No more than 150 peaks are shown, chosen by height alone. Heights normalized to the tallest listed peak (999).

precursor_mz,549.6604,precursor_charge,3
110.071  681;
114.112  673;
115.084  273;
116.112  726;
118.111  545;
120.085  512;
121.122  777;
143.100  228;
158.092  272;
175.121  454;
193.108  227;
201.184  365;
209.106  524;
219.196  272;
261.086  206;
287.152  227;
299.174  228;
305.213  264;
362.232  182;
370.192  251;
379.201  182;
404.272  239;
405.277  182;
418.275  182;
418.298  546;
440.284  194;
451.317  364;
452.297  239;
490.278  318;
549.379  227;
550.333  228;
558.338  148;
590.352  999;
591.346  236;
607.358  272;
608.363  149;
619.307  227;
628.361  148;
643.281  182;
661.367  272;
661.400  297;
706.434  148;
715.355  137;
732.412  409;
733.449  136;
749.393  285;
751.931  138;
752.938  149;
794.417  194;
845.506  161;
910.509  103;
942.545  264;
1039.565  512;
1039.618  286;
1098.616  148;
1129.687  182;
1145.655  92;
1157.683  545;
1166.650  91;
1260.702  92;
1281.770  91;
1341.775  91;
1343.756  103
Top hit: (itraq8)-FRPPLLEMLAR, firm
Molecular formula: C69[13C]7H127N20[15N]O17S
Mass error: -3.1 ppm
Matched intensity: 33%
Bonds covered: 6 of 10
From protein: WDR72-like alpha-solenoid domain-containing protein (WDR7, A0ABI7YG61)
Precursor neutral mass: 1645.959 Da
Order not shown by the fragments: F1-R2, L6-E7, M8-A10
Peak identities: 114.112 tag reporter; 116.112 tag reporter; 118.111 tag reporter; 121.122 tag reporter; 158.092 y1-NH3; 175.121 y1; 305.213 intact tag; 490.278 y4; 591.346 b2-NH3; 732.412 y6; 845.506 y7; 942.545 y8; 1039.618 y9; 1157.683 b7

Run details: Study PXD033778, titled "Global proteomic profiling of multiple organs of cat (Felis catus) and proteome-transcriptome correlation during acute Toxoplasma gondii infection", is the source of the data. Organism(s): Felis catus. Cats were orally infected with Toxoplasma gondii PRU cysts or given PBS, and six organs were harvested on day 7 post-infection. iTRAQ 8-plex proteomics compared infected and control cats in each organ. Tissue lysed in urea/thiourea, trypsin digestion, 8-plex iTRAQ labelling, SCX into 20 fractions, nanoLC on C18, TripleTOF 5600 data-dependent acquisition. Conditions of this sample: time: 7 days post-infection. Protease used: trypsin. Spectra were acquired on TripleTOF 5600.